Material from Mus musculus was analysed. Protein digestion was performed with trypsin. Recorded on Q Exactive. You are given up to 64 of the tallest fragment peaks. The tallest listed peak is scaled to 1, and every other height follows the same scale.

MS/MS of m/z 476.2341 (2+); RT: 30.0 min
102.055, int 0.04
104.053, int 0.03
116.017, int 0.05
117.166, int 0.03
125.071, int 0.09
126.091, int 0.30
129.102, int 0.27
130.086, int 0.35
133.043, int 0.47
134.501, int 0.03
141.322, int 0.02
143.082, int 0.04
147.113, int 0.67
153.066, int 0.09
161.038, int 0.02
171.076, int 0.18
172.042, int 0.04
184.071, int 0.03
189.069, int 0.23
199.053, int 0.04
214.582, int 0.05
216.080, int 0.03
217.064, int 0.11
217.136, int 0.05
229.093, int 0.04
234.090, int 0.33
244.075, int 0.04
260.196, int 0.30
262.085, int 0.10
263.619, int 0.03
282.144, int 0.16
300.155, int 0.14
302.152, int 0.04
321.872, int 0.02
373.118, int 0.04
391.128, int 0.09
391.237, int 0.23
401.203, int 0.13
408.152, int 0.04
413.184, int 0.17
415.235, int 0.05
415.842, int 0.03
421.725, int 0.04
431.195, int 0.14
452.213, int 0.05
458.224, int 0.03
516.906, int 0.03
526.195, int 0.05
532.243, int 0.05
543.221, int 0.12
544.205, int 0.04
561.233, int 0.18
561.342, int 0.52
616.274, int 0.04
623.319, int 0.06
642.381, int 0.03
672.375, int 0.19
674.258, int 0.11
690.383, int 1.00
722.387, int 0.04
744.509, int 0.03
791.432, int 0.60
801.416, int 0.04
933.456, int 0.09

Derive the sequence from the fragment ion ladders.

Neutral precursor mass: 950.454 Da, from m/z 476.2341 at charge 2+.

We read the y series from the C-terminus, starting from water plus a proton (19.018):
y1 147.113: +128.095 = K
y2 260.196: +113.083 = L/I
y3 391.237: +131.041 = M
y(n) 561.342: +170.105 = maybe A + V, or G + L/I; order not shown
y(n) 690.383: +129.041 = E
y(n) 791.432: +101.049 = T
From the last y ion to the intact peptide (MH+): 160.03 = C(+57.02)

The b series is read from the N-terminus and starts from a proton (1.007):
b2 262.085: +261.078 = maybe C(+57.02) + T, or M(+15.99) + N; order not shown
b3 391.128: +129.043 = E
b(n) 561.233: +170.105 = maybe A + V, or G + L/I; order not shown
Delta (MH+ - H2O - last b): 372.22 = a gap that this step does not resolve

What the steps support is C[Carbamidomethyl]TE[170.105]MLK; they leave the rest open. Any L could be I.

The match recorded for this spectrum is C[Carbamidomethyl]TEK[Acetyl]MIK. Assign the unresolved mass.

170.105: K[Acetyl], 170.106 by calculation
Whole peptide: calculated 950.457 Da, measured 950.454.

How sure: confident
Fragment ions: [(102.055, "Imm-E"), (104.053, "Imm-M"), (126.091, "Imm-K(ac)-17"), (129.102, "y1-18"), (130.086, "y1-17"), (133.043, "a1"), (147.113, "y1"), (234.090, "a2"), (244.075, "b2-18"), (260.196, "y2"), (262.085, "b2"), (282.144, "int. EK[Acetyl]-18"), (300.155, "int. EK[Acetyl]"), (302.152, "int. K[Acetyl]M"), (373.118, "b3-18"), (391.128, "b3"), (391.237, "y3"), (401.203, "int. TEK[Acetyl]"), (413.184, "int. EK[Acetyl]M-18"), (415.235, "int. K[Acetyl]MI"), (431.195, "int. EK[Acetyl]M"), (532.243, "int. TEK[Acetyl]M"), (543.221, "b4-18"), (544.205, "b4-17"), (561.233, "b4"), (561.342, "y4"), (672.375, "y5-18"), (674.258, "b5-18"), (690.383, "y5"), (791.432, "y6")]